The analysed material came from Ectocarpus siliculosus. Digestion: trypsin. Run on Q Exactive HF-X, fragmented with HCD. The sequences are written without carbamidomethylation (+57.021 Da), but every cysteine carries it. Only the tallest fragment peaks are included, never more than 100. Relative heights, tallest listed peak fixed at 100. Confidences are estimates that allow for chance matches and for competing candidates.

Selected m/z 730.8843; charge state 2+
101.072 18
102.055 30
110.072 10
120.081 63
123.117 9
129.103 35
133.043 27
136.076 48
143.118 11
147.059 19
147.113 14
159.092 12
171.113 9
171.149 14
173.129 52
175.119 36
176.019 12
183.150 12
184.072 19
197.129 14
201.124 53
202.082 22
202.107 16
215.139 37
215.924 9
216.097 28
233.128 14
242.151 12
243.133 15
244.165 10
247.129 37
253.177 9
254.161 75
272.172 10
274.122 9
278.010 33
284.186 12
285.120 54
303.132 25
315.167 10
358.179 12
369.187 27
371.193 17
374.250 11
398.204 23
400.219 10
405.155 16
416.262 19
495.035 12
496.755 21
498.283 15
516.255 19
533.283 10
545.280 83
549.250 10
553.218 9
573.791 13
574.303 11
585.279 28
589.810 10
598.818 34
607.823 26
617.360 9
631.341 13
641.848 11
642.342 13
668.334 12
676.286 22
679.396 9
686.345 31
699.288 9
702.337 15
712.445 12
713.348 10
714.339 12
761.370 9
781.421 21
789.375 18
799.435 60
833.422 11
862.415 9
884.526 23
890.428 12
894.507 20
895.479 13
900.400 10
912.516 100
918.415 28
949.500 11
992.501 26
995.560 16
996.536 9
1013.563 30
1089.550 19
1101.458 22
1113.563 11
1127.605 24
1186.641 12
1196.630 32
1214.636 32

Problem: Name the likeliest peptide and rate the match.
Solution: {"EIGRTEIITNSLD": "high, 99%"}

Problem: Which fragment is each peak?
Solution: b8 912.52, b7 799.44, internal-TNS-H2O 285.12, a2 215.14, y2 247.13, b11-H2O^2 598.82, b11-H2O 1196.63, b11 1214.64, b6 686.35, a1 102.06, b9 1013.56, b11^2 607.82, internal-TNS 303.13, b10 1127.61, a8 884.53, b7-H2O 781.42, b8-H2O 894.51, b9-H2O 995.56, b2 243.13, b9-H2O^2 498.28, a11 1186.64, b6-H2O 668.33, internal-NSL 315.17, y5 549.25, b7^2 400.22, b9-NH3 996.54

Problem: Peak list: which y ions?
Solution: y2 and y5.

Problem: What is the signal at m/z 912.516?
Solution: Assignment for m/z 912.516: b8, i.e. the first 8 residues (EIGRTEII), charge 1+.